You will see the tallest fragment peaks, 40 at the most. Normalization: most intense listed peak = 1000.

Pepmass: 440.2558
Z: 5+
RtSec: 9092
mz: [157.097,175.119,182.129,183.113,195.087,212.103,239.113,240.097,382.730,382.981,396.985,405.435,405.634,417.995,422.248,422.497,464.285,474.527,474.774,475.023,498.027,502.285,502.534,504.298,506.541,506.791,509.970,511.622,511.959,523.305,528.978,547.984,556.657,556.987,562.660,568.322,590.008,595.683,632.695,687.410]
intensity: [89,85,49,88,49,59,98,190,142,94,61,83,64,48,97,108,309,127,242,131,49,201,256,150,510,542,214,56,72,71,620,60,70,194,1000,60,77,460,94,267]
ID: GVQQVTGHGGLRGLLRVFFR - 0.90
Modifications: none; Calculated monoisotopic mass: 2196.2392 Da; Precursor mass error: +1.5 ppm; Backbone bonds with an ion: 8 of 19; Species: Mus musculus; Precursor neutral mass: 2196.243 Da
Peaks accounted for: 175.119 = y1; 568.322 = y4; 464.285 = y12^3; 509.970 = y13^3; 528.978 = y14^3; 562.660 = y15^3; 595.683 = y16^3; 157.097 = b2; 687.410 = y12-NH3^2; 195.087 = int GH

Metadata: Species of origin: Mus musculus. Experimental condition: genotype: wild type. Proteolysis was carried out with trypsin. Instrument and fragmentation method: Q Exactive Plus, HCD.